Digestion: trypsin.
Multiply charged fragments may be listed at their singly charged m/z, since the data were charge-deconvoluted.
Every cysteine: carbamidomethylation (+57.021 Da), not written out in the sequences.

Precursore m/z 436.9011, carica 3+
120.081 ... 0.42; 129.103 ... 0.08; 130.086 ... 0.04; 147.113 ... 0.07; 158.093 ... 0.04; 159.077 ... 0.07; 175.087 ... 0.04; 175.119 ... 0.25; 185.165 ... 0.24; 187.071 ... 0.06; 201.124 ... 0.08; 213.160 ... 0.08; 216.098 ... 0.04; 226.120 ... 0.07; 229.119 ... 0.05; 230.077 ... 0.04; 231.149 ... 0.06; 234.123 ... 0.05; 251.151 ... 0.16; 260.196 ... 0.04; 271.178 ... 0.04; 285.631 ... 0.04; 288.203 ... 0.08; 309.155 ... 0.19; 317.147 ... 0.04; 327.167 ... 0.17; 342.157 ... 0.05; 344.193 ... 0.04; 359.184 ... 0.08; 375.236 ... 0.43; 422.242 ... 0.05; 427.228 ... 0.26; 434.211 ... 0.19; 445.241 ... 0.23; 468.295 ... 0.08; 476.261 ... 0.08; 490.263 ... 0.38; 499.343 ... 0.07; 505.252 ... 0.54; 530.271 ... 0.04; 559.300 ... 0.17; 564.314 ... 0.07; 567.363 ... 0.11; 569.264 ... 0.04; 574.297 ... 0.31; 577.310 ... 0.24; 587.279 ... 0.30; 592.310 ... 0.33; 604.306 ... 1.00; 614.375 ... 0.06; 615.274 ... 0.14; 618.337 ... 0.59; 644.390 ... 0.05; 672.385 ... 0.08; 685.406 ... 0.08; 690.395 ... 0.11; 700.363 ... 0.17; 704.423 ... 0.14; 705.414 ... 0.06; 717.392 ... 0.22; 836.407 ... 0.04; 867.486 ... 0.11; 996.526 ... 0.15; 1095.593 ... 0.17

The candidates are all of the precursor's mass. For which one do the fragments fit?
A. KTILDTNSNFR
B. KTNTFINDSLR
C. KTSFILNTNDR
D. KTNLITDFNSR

Selected: B, KTNTFINDSLR.

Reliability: almost certain, 99%
Assigned peaks:
mz,ion
120.081,F immonium
158.093,y1-NH3+
175.119,y1+
201.124,internal SL
216.098,internal TN
230.077,internal ND
271.178,y2-NH3+
288.203,y2+
317.147,internal TNT
327.167,b3-NH3+
344.193,b3+
375.236,y3+
427.228,b4-H2O+
445.241,b4+
490.263,y4+
564.314,a5+
574.297,b5-H2O+
587.279,y5-NH3+
592.310,b5+
604.306,y5+
700.363,y6-NH3+
717.392,y6+